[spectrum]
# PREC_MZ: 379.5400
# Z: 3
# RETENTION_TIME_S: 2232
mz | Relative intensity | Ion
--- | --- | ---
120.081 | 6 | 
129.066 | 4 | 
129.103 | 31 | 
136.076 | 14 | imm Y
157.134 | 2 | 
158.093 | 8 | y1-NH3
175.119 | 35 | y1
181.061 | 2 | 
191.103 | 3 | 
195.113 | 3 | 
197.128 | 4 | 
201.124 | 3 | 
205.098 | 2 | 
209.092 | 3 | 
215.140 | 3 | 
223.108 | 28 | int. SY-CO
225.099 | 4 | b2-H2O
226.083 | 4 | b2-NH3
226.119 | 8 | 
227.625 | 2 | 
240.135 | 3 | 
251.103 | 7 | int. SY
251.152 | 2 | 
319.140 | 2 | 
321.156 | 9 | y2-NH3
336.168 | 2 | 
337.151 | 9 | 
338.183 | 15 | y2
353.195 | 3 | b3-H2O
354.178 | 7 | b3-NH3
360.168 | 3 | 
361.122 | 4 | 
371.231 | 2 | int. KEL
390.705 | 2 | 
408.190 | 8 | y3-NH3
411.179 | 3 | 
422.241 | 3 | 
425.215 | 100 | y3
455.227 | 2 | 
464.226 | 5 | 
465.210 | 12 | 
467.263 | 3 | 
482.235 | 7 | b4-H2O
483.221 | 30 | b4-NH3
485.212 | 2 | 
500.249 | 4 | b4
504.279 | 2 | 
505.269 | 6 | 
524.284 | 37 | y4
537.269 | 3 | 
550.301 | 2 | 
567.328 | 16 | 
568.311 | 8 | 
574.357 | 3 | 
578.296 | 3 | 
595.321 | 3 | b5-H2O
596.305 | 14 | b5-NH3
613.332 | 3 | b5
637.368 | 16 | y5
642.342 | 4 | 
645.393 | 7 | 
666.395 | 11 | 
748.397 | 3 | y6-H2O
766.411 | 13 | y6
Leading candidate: QNKELVSYR (confidence 0.99)
Modifications: none
Elemental formula: C49H81N15O16
Calculated monoisotopic mass: 1135.5986 Da
Share of listed intensity explained: 65%
Bond coverage: 6 of 8
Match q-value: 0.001
Order not shown by the fragments: Q1-K3

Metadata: Species sampled: Homo sapiens. Sample details: material: lung tumor tissue; clinical group: non-small cell lung carcinoma; extract: MHC class I immunoprecipitation (W6/32), eluted peptides. Take into account that no protease digestion was applied to these peptides. The data come from orbitrap.